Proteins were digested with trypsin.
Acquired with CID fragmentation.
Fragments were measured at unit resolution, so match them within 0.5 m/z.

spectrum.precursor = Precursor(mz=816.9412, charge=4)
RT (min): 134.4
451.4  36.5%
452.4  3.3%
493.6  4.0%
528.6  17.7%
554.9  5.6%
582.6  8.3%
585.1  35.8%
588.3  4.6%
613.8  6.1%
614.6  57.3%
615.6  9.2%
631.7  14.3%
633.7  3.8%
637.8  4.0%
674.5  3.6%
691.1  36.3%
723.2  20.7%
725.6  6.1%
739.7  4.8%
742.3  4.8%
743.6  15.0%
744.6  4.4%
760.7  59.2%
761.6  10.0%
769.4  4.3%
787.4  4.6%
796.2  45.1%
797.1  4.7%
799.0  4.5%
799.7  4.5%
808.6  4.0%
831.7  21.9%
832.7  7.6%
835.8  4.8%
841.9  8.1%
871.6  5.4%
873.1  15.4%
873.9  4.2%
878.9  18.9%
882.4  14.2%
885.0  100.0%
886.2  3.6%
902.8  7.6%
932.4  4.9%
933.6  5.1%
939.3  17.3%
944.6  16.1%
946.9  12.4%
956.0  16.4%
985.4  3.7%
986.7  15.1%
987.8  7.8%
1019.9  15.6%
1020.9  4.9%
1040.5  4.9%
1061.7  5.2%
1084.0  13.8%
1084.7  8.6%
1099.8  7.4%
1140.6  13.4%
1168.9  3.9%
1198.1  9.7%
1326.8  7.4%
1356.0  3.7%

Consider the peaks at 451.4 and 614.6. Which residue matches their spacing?
The two peaks differ by 163.2; this matches tyrosine (Y), residue mass 163.1.

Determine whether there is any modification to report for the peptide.
Yes; a TMTpro tag on the N-terminus and a TMTpro tag on K23.

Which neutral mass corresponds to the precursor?
It is 3263.736 Da, since (m/z − 1.00728) × 4 gives that value.

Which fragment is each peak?
  451.4 y1
  452.4 y1 iso1
  528.6 b7²⁺
  585.1 b8²⁺
  614.6 y2
  615.6 y2 iso1
  633.7 b9²⁺
  691.1 b10²⁺
  725.6 y3-H2O
  739.7 b11²⁺
  743.6 y3
  744.6 y3 iso1
  796.2 b12²⁺
  831.7 b13²⁺
  871.6 y4
  873.1 b14-H2O²⁺
  882.4 b14²⁺
  946.9 b15-H2O²⁺
  956.0 b15²⁺
  986.7 y5
  987.8 y5 iso1
  1019.9 b16²⁺
  1084.0 b17²⁺
  1099.8 y6
  1140.6 b18²⁺
  1168.9 b8

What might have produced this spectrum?
[TMTpro]-IHVQGTDLPDPIATFQQLDQEYK[TMTpro] (confidence 99%)